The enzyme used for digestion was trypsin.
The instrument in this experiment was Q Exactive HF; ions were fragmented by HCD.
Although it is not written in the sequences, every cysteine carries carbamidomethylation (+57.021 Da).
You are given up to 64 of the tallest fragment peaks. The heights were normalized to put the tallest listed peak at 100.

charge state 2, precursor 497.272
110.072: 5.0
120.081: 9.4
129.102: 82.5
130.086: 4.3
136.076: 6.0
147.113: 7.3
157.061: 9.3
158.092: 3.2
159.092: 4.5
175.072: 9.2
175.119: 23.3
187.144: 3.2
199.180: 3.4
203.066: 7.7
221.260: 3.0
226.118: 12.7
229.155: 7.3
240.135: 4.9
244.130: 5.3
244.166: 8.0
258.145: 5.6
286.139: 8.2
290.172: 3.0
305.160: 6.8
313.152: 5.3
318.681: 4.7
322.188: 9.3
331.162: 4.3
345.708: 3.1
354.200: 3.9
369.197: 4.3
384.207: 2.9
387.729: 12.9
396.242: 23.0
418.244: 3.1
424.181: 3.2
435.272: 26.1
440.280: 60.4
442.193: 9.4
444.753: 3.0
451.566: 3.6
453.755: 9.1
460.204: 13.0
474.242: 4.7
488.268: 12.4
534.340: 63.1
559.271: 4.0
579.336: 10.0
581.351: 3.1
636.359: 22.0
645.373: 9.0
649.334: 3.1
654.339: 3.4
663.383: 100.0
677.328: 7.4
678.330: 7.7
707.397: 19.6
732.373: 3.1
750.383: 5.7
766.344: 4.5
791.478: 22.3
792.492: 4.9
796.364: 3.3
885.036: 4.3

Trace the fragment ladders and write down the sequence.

The precursor ion at m/z 497.272 carries charge 2+, so its neutral mass is 992.529 Da.

Stepping through the y ions from the C-terminus, beginning from water plus a proton (19.018):
y1 175.119: +156.101 = R
y2 322.188: +147.069 = F
y3 435.272: +113.084 = L/I
y4 534.340: +99.068 = V
y5 663.383: +129.043 = E
y6 791.478: +128.095 = K
Last y ion to MH+: 202.06 = perhaps A + M, or D + S (order unknown)

b ions: N-terminus first, starting mass one proton (1.007):
b2 203.066: +202.059 = perhaps A + M, or D + S (order unknown)
b3 331.162: +128.096 = K
b4 460.204: +129.042 = E
b5 559.271: +99.067 = V
Going from the last b ion to the whole peptide (MH+ minus water): 416.26 = a gap (residues unknown)

These singly charged ions give only part of the sequence: {202.059}KEVLFR. L is written for L/I.

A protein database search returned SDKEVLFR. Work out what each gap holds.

202.059 Da is SD, whose residues add up to 202.059.
Whole peptide: calculated 992.529 Da, measured 992.529.

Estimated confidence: 0.99
Fragment matches:
y5 663.383
y4 534.340
y3 435.272
y1 175.119
y6++ 396.242
y6 791.478
b4 460.204
y6-NH3++ 387.729
precursor-H2O++ 488.268
F immonium 120.081
b4-H2O 442.193
y2 322.188
a2 175.072
y7++ 453.755
y5-H2O 645.373
b2 203.066
y2-NH3 305.160
int KE 258.145
int DK 244.130
b3-H2O 313.152
int KE-H2O 240.135
b3 331.162
b5 559.271
y1-NH3 158.092
y3-NH3 418.244
y7-H2O++ 444.753